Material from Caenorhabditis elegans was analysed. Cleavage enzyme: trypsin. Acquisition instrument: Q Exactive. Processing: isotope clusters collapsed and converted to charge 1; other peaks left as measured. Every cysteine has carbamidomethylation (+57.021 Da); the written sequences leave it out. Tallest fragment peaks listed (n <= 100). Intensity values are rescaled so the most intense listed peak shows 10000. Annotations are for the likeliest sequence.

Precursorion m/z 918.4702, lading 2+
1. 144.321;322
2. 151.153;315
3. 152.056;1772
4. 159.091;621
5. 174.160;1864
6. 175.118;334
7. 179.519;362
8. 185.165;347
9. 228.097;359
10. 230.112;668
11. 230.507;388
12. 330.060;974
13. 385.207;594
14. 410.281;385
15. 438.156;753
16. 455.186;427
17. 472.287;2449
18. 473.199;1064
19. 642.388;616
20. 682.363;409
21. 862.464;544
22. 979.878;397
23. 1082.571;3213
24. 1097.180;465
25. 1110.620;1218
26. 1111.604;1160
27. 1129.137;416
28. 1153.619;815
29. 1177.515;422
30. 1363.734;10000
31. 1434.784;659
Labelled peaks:
| m/z | ion |
|---|---|
| 1363.734 | y13 |
| 1082.571 | y10 |
| 472.287 | y4 |
| 473.199 | b5 |
| 1153.619 | y11 |
| 230.112 | int. TQ |
| 1434.784 | y14 |
| 642.388 | y6 |
| 862.464 | y8 |
| 455.186 | b5-H2O |
| 1177.515 | b12-NH3 |
| 682.363 | y13^2 |
| 175.118 | y1 |
Sequences that fit:
  DGTQAPLAGYGYGLPLSR (prob. 0.90)
Modified residues: none
Calculated mass: 1834.9214 Da
Protein: Probable [pyruvate dehydrogenase (acetyl-transferring)] kinase, mitochondrial (pdhk-2, Q02332)
Position in protein: 313-330
Organism: Caenorhabditis elegans